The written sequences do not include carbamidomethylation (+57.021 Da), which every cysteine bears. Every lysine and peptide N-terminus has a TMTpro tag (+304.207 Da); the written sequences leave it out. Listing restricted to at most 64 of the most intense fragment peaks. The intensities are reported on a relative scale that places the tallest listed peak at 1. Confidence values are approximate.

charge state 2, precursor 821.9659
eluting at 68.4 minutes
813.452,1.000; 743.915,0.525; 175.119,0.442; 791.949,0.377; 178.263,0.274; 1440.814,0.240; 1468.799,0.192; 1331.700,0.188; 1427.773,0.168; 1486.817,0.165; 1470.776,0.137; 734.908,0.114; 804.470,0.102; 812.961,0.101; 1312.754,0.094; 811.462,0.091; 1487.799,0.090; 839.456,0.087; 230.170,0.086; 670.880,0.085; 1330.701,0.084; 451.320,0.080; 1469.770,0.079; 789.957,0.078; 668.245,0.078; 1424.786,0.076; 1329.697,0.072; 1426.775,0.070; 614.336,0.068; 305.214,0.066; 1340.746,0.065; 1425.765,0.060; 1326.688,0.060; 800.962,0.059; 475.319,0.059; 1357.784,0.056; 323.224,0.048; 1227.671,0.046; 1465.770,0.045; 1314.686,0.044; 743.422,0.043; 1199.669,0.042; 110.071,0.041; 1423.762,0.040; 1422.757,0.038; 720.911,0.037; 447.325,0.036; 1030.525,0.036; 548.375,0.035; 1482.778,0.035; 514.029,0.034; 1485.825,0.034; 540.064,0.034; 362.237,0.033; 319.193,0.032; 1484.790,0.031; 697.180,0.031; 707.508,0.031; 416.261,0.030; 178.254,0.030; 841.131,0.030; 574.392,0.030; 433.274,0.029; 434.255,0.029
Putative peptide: GIVNEQFLLQR with a sodium ion in place of a proton (+21.982 Da) (unlocalised) [90%]
Protein: Very long-chain specific acyl-CoA dehydrogenase, mitochondrial (Acadvl, P50544)
Residues: 558-568
Species: Mus musculus
Measured neutral mass: 1641.917 Da
Matched peaks: {"175.119": "y1", "305.214": "tag ion", "362.237": "b1", "416.261": "y3", "447.325": "a2", "475.319": "b2", "574.392": "b3", "804.470": "y6", "811.462": "a5", "812.961": "precursor-18^2+", "813.452": "precursor-17^2+", "839.456": "b5", "1199.669": "a8", "1227.671": "b8", "1312.754": "a9", "1340.746": "b9", "1440.814": "a10", "1468.799": "b10"}

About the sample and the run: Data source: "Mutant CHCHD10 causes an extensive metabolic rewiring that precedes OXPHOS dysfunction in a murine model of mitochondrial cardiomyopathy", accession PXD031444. The sample comes from Mus musculus. The sample: material: heart. Protease used: trypsin. Precursors were fragmented using HCD; instrument: Orbitrap Fusion Lumos.